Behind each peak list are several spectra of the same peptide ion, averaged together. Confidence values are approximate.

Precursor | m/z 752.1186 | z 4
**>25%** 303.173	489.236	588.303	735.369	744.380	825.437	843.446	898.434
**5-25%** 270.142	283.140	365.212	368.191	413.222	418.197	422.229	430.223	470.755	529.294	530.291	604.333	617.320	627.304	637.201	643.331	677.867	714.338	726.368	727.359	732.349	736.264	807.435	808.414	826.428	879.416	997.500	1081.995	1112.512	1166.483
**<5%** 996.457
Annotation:
b3-H2O: 270.142
y2: 303.173
y6++: 368.191
y3: 418.197
int TSLQ: 430.223
y4: 489.236
b5: 529.294
int PLATF: 530.291
y5: 588.303
int PLATFS: 617.320
b6: 643.331
b7-H2O: 726.368
b7-NH3: 727.359
y6: 735.369
b7: 744.380
b8-H2O: 825.437
b8-NH3: 826.428
b8: 843.446
y7: 898.434
y8: 997.500
y19++: 1081.995
y9: 1112.512
Interpretation: VTSLQNTVPLATFSDFGDDVYFVADQR
Conf.: 90%
Mods: none
Monoisotopic mass: 3004.4454 Da
Matched intensity: 78%
Backbone bonds with an ion: 12 of 26
Source protein: Polyamine oxidase 1 (MPAO1, O64411)
Residues: 205-231
Species: Zea mays

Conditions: This sample is of Zea mays origin. Peptide fragmentation: CID.